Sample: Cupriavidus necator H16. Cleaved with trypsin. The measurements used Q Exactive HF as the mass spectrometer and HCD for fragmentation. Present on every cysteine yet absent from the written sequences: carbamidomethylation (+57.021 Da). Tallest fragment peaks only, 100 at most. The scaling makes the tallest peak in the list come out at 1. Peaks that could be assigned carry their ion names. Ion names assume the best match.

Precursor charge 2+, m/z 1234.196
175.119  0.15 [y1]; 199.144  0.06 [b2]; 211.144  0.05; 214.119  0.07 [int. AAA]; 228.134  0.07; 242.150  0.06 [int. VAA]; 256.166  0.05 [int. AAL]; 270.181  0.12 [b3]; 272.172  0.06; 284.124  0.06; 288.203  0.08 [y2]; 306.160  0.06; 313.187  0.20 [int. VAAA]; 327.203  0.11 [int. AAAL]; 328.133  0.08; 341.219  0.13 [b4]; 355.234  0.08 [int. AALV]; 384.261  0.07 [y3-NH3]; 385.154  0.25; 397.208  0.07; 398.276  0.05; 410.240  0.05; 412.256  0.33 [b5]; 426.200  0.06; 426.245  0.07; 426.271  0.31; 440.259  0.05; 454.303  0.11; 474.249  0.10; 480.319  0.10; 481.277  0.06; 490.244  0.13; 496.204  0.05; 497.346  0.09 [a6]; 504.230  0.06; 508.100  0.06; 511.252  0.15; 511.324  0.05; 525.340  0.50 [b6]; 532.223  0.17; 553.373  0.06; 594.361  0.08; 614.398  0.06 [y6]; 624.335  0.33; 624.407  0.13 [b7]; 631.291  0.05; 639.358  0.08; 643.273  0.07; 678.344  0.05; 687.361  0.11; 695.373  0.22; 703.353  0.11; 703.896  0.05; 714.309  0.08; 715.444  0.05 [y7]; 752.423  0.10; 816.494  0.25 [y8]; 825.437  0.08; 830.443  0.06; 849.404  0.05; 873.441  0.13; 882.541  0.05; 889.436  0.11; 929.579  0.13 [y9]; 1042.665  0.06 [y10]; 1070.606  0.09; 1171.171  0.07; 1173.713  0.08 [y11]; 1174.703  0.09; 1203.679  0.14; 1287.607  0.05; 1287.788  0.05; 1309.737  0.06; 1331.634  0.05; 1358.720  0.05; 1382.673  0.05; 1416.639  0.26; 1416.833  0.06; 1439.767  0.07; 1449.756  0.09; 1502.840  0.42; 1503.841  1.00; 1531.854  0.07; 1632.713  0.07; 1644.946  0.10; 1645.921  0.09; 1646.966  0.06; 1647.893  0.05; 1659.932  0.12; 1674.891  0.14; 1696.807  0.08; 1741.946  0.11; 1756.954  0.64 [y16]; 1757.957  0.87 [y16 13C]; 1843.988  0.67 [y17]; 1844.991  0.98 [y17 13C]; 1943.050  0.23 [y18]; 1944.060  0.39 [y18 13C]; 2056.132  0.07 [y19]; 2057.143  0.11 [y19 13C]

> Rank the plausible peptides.
VVAAALVSPEDEIMLITTGGVLIR - almost certain